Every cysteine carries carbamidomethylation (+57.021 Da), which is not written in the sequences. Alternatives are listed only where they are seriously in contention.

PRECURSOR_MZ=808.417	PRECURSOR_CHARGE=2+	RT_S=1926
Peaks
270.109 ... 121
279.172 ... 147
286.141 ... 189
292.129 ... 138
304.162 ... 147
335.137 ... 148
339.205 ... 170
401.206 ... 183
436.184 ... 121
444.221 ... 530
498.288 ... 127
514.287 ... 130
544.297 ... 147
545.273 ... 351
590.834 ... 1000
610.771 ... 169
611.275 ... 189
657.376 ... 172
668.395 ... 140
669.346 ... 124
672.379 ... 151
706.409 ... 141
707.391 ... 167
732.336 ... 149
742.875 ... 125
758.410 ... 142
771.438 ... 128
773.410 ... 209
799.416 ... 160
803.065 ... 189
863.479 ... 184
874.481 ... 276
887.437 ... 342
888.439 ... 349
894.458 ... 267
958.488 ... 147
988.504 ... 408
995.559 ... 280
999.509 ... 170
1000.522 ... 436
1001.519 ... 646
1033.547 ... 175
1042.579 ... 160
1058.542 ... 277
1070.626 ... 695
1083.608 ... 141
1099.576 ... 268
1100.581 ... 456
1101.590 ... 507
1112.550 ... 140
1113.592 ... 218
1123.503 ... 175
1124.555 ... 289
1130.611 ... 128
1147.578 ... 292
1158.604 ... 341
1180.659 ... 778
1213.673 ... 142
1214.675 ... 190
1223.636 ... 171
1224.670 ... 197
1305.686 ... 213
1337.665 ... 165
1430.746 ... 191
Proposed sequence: VSGGLHGVGVTCVNFL [0.75]
Precursor neutral mass: 1614.819 Da
Peak labels: b12 = 1124.555 | b10 = 863.479 | b13 = 1223.636 | b8 = 707.391 | b14 = 1337.665 | precursor-H2O++ = 799.416 | y2 = 279.172 | b15++ = 742.875 | b14++ = 669.346

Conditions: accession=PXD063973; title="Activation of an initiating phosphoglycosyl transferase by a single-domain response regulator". Taxonomy: Myxococcus xanthus DK 1622. Sample details: strain: DK1622 background; material: cells. Protein cleavage by trypsin. Fragment spectra were generated by HCD and measured on Orbitrap Exploris 480.